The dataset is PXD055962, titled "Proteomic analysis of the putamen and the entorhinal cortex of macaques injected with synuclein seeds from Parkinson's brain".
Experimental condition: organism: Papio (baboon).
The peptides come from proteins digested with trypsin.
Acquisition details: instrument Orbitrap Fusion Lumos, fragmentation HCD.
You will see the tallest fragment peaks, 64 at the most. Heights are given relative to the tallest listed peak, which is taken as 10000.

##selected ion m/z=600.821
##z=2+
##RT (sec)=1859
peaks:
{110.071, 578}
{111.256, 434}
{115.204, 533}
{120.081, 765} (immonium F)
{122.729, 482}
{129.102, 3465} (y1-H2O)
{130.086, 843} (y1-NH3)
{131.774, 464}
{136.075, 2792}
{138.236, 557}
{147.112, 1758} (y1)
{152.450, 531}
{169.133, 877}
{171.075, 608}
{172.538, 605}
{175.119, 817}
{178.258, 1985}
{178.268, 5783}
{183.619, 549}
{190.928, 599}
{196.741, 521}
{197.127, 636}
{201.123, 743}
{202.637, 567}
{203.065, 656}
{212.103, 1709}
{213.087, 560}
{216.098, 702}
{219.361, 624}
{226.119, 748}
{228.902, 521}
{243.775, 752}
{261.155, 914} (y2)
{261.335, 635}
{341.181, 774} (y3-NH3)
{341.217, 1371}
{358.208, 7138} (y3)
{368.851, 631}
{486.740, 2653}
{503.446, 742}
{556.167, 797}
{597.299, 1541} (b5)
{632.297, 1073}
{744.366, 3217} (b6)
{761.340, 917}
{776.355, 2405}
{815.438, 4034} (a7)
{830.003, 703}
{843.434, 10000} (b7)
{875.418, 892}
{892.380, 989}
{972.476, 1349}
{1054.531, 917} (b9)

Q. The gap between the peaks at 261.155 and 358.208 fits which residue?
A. Taking the difference yields 97.053, in agreement with proline (P), residue mass 97.053.

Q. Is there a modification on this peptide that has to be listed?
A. No, there is none to report.

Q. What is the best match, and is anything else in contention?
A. RVEPDFVPNK
Match probability: 99%